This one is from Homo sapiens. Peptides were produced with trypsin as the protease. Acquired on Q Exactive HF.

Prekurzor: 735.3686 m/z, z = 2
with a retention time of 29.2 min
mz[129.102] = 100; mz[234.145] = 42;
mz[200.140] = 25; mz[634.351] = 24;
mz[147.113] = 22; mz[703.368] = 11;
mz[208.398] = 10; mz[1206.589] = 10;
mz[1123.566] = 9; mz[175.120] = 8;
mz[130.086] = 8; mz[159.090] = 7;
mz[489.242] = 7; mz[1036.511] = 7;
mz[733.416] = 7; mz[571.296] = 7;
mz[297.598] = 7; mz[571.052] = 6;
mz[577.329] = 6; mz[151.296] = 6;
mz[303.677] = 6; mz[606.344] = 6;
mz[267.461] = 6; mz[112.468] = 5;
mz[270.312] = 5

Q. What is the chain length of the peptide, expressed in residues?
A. 14 residues in total.

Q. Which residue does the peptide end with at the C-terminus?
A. Lysine, K.

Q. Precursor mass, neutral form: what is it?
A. 1468.723 Da, where the mass equals 2 times (m/z − 1.00728).

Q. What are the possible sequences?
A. AKM[Oxidation]SSSEVGPFVSK (confidence 99%)

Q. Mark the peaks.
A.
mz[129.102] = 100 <y_1-H2O>; mz[234.145] = 42 <y_2>;
mz[200.140] = 25 <b_2>; mz[634.351] = 24 <y_6>;
mz[147.113] = 22 <y_1>; mz[703.368] = 11 <parent-CH4SO++>;
mz[208.398] = 10 <unassigned>; mz[1206.589] = 10 <y_12-CH4SO>;
mz[1123.566] = 9 <y_11>; mz[175.120] = 8 <unassigned>;
mz[130.086] = 8 <y_1-NH3>; mz[159.090] = 7 <unassigned>;
mz[489.242] = 7 <unassigned>; mz[1036.511] = 7 <y_10>;
mz[733.416] = 7 <y_7>; mz[571.296] = 7 <unassigned>;
mz[297.598] = 7 <unassigned>; mz[571.052] = 6 <unassigned>;
mz[577.329] = 6 <y_5>; mz[151.296] = 6 <unassigned>;
mz[303.677] = 6 <unassigned>; mz[606.344] = 6 <unassigned>;
mz[267.461] = 6 <unassigned>; mz[112.468] = 5 <unassigned>;
mz[270.312] = 5 <unassigned>

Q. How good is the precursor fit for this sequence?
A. Expected m/z 735.3689; deviation -0.4 ppm.

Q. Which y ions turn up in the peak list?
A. y1, y2, y5, y6, y7, y10 and y11.